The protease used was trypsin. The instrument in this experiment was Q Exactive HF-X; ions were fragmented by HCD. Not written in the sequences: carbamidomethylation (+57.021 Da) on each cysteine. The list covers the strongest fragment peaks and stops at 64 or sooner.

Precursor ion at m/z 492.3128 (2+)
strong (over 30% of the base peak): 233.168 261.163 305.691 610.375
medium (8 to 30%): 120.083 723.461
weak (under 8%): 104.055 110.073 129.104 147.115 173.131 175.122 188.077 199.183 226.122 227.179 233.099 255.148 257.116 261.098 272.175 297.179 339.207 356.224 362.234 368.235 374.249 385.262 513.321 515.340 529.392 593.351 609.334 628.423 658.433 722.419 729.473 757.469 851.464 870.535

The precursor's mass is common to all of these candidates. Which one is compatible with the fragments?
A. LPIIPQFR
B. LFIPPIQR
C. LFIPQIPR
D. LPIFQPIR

C
How many b and y ions match? 2 for A, 9 for B, 11 for C and 4 for D.

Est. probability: 99%
Fragment matches:
| m/z | ion |
|---|---|
| 175.122 | y1 |
| 272.175 | y2 |
| 385.262 | y3 |
| 513.321 | y4 |
| 610.375 | y5 |
| 305.691 | y5++ |
| 723.461 | y6 |
| 362.234 | y6++ |
| 870.535 | y7 |
| 261.163 | b2 |
| 374.249 | b3 |
| 255.148 | y2-NH3 |
| 368.235 | y3-NH3 |
| 593.351 | y5-NH3 |
| 297.179 | y5-NH3++ |
| 233.168 | a2 |
| 226.122 | int. PQ |
| 339.207 | int. IPQ |
| 120.083 | imm(F) |